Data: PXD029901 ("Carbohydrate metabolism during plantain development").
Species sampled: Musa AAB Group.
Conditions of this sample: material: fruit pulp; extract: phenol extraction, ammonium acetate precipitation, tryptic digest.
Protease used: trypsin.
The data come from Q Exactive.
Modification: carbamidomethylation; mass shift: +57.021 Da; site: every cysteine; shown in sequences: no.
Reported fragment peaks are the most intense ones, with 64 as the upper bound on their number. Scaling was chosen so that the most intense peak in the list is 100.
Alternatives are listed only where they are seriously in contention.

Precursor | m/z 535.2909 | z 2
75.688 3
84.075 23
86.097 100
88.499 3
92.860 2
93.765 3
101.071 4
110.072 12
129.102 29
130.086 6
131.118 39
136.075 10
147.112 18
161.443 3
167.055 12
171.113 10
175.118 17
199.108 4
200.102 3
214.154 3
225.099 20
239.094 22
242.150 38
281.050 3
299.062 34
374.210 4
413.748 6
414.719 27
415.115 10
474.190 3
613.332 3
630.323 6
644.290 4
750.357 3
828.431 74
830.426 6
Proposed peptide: LQPTQQQAR, probability 0.85
Elemental formula: C44H76N16O15; Precursor mass error: -0.3 ppm; Explained intensity: 51%; Cleavages seen: 4 of 8; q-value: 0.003
Explained peaks: 175.118 y1 | 374.210 y3 | 630.323 y5 | 828.431 y7 | 414.719 y7 2+ | 242.150 b2 | 214.154 a2 | 171.113 int PT-CO | 199.108 int PT | 200.102 int QA | 86.097 imm(L/I) | 101.071 imm(Q)